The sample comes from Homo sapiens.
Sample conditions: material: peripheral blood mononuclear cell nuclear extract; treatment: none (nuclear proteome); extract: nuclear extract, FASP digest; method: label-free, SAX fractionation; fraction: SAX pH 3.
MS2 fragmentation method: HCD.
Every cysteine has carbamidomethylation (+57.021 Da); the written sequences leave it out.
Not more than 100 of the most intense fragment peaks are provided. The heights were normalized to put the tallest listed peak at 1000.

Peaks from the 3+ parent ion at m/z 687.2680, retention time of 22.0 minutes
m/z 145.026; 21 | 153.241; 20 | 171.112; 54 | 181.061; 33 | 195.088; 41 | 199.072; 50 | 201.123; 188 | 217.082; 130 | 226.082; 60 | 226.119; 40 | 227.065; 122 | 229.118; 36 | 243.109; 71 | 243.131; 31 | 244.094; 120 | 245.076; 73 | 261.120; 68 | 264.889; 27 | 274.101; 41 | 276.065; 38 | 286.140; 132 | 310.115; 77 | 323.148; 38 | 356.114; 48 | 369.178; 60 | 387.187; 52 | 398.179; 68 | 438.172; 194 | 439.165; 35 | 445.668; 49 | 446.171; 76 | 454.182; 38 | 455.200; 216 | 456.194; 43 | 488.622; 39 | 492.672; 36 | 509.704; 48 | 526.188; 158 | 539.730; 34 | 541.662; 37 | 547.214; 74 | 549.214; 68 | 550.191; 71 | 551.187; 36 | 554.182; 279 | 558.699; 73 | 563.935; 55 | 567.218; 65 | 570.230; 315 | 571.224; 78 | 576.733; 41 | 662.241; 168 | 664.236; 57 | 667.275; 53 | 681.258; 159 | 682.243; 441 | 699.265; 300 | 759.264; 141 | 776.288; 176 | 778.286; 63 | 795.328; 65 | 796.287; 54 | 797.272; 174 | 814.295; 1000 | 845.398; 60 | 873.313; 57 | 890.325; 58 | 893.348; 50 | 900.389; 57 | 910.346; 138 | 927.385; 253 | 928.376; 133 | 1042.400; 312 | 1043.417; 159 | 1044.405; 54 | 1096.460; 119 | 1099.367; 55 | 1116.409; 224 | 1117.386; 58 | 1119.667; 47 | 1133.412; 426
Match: IGDTCDNNQDIDEDGHQN
Est. probability: 0.99
Mods: only the fixed ones
Molecular formula: C78H118N26O38S
Monoisotopic mass: 2058.7821 Da
Precursor error: +0.0 ppm
Intensity explained: 71%
From protein: Thrombospondin-1 (THBS1, P07996)
Position in protein: 852-869
Taxon: Homo sapiens
Measured neutral mass: 2058.782 Da
Residues whose order the peaks leave open: I1-G2, Q17-N18
Assigned peaks: 171.112 is b2, 195.088 is GH internal, 199.072 is DT-H2O internal, 201.123 is DI-CO internal, 217.082 is DT internal, 227.065 is DE-H2O internal, 229.118 is DI internal, 243.109 is y2-H2O, 244.094 is y2-NH3, 245.076 is DE internal, 261.120 is y2, 274.101 is GDT internal, 276.065 is CD internal, 286.140 is b3, 310.115 is DGH internal, 323.148 is GHQ internal, 369.178 is b4-H2O, 387.187 is b4, 398.179 is y3, 438.172 is y4-NH3, 455.200 is y4, 547.214 is b5, 570.230 is y5, 576.733 is y10-H2O^2, 662.241 is b6, 681.258 is precursor-H2O^3, 682.243 is y6-NH3, 699.265 is y6, 759.264 is b7-NH3, 776.288 is b7, 796.287 is y7-H2O, 797.272 is y7-NH3, 814.295 is y7, 873.313 is b8-NH3, 890.325 is b8, 910.346 is y8-NH3, 927.385 is y8, 1042.400 is y9, 1116.409 is b10-NH3, 1133.412 is b10